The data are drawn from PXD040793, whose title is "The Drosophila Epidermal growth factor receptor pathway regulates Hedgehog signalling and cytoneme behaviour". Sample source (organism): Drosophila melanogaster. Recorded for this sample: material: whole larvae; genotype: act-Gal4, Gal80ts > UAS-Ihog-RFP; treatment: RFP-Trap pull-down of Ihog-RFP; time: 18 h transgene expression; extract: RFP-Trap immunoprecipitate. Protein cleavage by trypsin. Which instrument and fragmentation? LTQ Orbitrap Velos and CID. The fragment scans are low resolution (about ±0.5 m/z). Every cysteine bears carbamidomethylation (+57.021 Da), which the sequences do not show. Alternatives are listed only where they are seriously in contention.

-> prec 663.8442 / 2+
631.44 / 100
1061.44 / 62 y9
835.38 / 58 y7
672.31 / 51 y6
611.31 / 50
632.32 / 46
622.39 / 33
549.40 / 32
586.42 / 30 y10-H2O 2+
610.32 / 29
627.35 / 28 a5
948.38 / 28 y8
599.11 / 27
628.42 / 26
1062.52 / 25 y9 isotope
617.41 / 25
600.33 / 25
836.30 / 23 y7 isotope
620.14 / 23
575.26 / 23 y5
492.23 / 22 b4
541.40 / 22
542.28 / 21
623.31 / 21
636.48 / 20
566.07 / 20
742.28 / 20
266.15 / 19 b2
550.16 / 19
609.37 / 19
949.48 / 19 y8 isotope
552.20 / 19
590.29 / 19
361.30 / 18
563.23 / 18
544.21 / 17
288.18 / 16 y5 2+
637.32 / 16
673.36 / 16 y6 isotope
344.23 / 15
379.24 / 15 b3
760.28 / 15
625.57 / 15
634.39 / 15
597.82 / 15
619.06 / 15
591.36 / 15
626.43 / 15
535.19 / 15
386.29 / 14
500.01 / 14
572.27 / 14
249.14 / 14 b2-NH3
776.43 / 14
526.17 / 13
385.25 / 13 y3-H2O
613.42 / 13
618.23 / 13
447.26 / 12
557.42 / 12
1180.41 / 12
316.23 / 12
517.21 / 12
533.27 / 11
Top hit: HQLLYPGDQQK
Confidence: 99%
Modified residues: none
Elemental formula: C59H91N17O18
Theoretical neutral mass: 1325.6728 Da
Precursor mass error: +0.8 ppm
Explained intensity: 32%
Cleavages seen: 5 of 10
Source protein: IP06524p (Dmel\CG12811, Q9VH37)
Neutral mass: 1325.674 Da
Residues whose order the peaks leave open: H1-Q2, G7-K11